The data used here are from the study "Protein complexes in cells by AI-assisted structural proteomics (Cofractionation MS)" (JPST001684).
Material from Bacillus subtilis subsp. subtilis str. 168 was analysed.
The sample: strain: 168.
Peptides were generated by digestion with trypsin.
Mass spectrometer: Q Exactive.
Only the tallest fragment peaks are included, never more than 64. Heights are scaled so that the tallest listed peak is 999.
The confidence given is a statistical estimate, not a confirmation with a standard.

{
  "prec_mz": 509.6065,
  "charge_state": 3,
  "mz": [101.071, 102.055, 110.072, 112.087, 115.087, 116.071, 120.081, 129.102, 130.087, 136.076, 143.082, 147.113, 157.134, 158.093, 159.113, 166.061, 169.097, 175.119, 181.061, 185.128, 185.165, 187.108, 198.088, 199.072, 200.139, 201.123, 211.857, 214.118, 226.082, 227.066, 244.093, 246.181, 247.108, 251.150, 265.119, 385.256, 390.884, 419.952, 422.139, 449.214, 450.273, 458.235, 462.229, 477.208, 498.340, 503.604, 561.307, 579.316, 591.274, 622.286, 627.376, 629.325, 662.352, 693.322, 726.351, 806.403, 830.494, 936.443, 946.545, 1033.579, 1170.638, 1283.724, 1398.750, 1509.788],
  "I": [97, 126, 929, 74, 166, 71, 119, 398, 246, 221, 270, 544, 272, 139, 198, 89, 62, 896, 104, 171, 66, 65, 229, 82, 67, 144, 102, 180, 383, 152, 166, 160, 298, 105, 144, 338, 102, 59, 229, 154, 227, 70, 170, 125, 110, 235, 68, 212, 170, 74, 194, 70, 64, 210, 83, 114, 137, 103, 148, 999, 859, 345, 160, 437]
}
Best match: QDIHSYRELPIR
How sure: 99%
Mods: none
Formula: C67H107N21O20
Mass error: -1.6 ppm
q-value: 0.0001
Labelled peaks:
- a1, 101.071
- imm(E), 102.055
- imm(H), 110.072
- imm(R-17), 112.087
- imm(Y), 136.076
- y1-17, 158.093
- y1, 175.119
- b2-18, 226.082
- b2-17, 227.066
- b2, 244.093
- int(IH), 251.150
- y3, 385.256
- y9^3, 390.884
- int(YRE), 449.214
- b4-17, 477.208
- y4, 498.340
- parent-18^3, 503.604
- y5, 627.376
- y7, 946.545
- y8, 1033.579
- y9, 1170.638
- y10, 1283.724
- y11, 1398.750